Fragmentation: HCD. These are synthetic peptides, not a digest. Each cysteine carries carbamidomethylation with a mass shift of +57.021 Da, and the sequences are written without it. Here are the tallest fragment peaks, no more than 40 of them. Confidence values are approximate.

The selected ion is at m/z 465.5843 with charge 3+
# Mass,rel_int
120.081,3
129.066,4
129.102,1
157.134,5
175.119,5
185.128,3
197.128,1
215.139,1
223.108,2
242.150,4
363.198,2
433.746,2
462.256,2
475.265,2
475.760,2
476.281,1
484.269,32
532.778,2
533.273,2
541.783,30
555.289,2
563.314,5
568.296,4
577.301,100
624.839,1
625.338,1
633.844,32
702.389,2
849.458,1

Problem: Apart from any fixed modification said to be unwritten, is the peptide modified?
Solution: No modification to report.

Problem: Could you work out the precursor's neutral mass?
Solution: Subtract 1.00728 from the m/z and multiply the result by 3: 1393.731 Da.

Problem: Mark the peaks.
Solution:
y1 175.119
y3 363.198
y4 476.281
y5 563.314
y7 2+ 433.746
y8 2+ 484.269
y9 2+ 541.783
y10 2+ 577.301
y11 2+ 633.844
b2 129.066
b3 242.150
y6-NH3 702.389
y7-NH3 849.458
y8-H2O 2+ 475.265
y8-NH3 2+ 475.760
y9-H2O 2+ 532.778
y9-NH3 2+ 533.273
y10-H2O 2+ 568.296
y11-H2O 2+ 624.839
internal AI-CO 157.134
internal AI 185.128
imm F 120.081
y11-H2O 2+ iso1 625.338

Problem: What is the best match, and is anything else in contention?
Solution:
#1 GAIADTFRSISTR [confident]

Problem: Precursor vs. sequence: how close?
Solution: m/z calculated: 465.5844. Resulting error: -0.2 ppm.

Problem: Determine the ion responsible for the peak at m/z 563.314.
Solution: The peak at m/z 563.314 is assigned to y5, which represents the last 5 residues (SISTR), charge 1+.